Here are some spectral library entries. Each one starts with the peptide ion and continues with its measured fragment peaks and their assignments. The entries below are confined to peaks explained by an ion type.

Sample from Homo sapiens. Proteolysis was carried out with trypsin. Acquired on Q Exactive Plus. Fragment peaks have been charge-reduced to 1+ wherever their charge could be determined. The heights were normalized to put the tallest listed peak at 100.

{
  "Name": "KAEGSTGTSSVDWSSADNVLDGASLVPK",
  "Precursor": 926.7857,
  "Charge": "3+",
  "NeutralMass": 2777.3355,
  "x": [244.165, 899.518, 1879.826, 1120.508, 159.091, 1005.486, 786.436, 343.233, 129.102, 671.407, 1227.666, 543.348, 1385.728, 226.155, 1780.755, 147.113, 1306.581, 1393.611, 1298.679, 998.573, 732.342, 2305.007, 931.899, 1472.733, 1259.596, 1666.713, 987.471, 704.351, 1112.619, 302.112, 819.373, 329.181, 1288.576, 881.871, 1210.039],
  "h": [100, 67, 45, 38, 24, 23, 22, 18, 16, 12, 11, 10, 10, 9, 9, 9, 7, 7, 6, 6, 6, 5, 5, 5, 5, 5, 4, 4, 4, 4, 4, 3, 2, 2, 2],
  "annotation": ["y2", "y9", "b19", "b12", "W immonium", "b11", "y8", "y3", "y1-H2O", "y7", "y12", "y5", "y14", "y2-H2O", "b18", "y1", "b13", "b14", "y13", "y10", "b8", "b24-H2O", "b19-NH3++", "y15", "b26-NH3++", "b17", "b11-H2O", "a8", "y11", "DW internal", "b9", "b3", "b13-H2O", "b18-H2O++", "b25-NH3++"]
}
ID confidence: 0.99

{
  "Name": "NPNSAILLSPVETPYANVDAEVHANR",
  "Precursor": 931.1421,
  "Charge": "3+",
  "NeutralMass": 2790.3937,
  "x": [1455.697, 1881.907, 1968.943, 2791.409, 2195.102, 911.434, 2082.008, 597.297, 710.385, 1124.543, 2308.163, 1556.744, 497.258, 212.102, 1207.588, 823.480, 910.496, 484.212, 466.203, 332.161, 580.272, 467.190, 693.352, 843.394, 1010.496, 360.198, 1195.566, 596.330, 796.402, 483.252, 413.201, 427.217],
  "h": [100, 79, 68, 48, 39, 31, 29, 21, 19, 17, 17, 16, 15, 14, 14, 13, 11, 11, 11, 11, 10, 10, 8, 7, 7, 7, 7, 7, 6, 6, 6, 6],
  "annotation": ["y13", "y17", "y18", "precursor", "y20", "y8", "y19", "b6", "b7", "y10", "y21", "y14", "y4", "b2", "b23-H2O++", "b8", "b9", "b5", "b5-H2O", "PYA internal", "b6-NH3", "b5-NH3", "b7-NH3", "y15++", "y9", "y3", "y11", "y5", "y7", "PNSAI internal", "SPVE internal", "PVET internal"]
}
ID confidence: 0.99

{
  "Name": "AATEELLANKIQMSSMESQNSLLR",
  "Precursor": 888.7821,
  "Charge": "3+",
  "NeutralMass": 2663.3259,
  "x": [817.454, 946.497, 1251.593, 1936.959, 2050.044, 1164.568, 2292.167, 1077.537, 1282.698, 602.361, 1382.635, 1154.644, 175.119, 799.418, 728.382, 615.301, 730.423, 2421.183, 933.458, 502.216, 1082.060, 288.203, 597.288, 355.161, 104.053, 101.071, 710.369, 226.119, 707.368, 360.141, 1041.549, 401.288, 242.150, 115.087, 373.171, 244.129],
  "h": [100, 86, 72, 62, 60, 60, 43, 39, 39, 36, 32, 31, 31, 30, 30, 28, 26, 24, 24, 24, 18, 18, 17, 17, 17, 16, 13, 12, 12, 12, 12, 11, 11, 11, 11, 10],
  "annotation": ["y7", "y8", "y11", "y17", "y18", "y10", "y20", "y9", "b12", "y5", "y12", "b11", "y1", "b8", "b7", "b6", "y6", "y21", "y16++", "b5", "y19++", "y2", "b6-H2O", "b4-H2O", "M immonium", "Q immonium", "b7-H2O", "b3-H2O", "b13++", "TEE internal", "b10", "y3", "IQ internal", "a2", "b4", "b3"]
}
ID confidence: 0.99

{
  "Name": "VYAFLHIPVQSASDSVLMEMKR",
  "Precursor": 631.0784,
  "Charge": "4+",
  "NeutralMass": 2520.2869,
  "x": [136.076, 1677.835, 120.081, 235.144, 2259.162, 807.421, 2422.216, 1353.656, 263.139, 694.335, 110.072, 741.358, 175.119, 469.258, 1195.573, 993.522, 563.298, 844.463, 906.500, 102.055, 101.071, 559.947, 104.053],
  "h": [100, 98, 78, 77, 39, 36, 34, 30, 27, 23, 18, 17, 17, 14, 13, 12, 10, 7, 7, 6, 6, 6, 6],
  "annotation": ["Y immonium", "y15", "F immonium", "a2", "y20", "y6", "y21", "y12", "b2", "y5", "H immonium", "y13++", "y1", "AFLH internal", "y10", "y8", "y4", "b7", "y7", "E immonium", "Q immonium", "y15+++", "M immonium"]
}
ID confidence: 0.99